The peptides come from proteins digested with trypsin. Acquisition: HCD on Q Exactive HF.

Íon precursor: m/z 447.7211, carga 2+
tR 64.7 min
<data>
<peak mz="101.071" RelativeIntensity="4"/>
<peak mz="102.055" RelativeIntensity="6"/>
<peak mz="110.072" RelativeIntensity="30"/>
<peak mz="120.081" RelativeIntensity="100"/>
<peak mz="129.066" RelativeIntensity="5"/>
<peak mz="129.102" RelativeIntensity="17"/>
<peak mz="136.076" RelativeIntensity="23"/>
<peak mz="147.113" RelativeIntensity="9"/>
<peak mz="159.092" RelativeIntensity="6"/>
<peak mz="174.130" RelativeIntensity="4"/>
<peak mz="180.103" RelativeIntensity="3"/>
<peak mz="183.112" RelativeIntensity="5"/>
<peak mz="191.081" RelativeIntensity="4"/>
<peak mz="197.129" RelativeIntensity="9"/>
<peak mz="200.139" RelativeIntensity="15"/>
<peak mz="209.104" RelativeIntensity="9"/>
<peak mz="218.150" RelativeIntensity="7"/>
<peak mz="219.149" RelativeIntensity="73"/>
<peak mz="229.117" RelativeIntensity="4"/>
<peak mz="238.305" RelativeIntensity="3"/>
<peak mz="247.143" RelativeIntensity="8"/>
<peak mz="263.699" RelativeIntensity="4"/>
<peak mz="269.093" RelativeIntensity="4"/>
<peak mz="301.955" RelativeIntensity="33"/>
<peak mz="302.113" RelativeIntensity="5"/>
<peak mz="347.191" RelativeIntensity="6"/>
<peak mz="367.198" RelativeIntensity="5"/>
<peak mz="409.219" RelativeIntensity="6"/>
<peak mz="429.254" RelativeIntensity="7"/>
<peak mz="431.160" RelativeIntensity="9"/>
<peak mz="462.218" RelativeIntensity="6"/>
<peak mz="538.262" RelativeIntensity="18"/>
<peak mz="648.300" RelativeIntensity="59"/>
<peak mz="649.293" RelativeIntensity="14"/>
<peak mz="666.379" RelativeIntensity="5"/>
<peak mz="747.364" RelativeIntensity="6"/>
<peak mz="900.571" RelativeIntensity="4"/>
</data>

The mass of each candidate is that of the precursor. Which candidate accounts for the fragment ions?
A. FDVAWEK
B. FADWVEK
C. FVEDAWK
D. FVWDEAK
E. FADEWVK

Choice D (FVWDEAK). Compare the matched b and y ions: 2 for A, 2 for B, 4 for C, 7 for D and 2 for E.

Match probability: 99%
Fragment matches: 147.113 y1 +K | 218.150 y2 +A | 347.191 y3 +E | 462.218 y4 +D | 648.300 y5 +W | 747.364 y6 +V | 247.143 b2 +FV | 129.102 y1-H2O | 200.139 y2-H2O | 219.149 a2 | 302.113 int. WD | 102.055 imm. E | 120.081 imm. F | 159.092 imm. W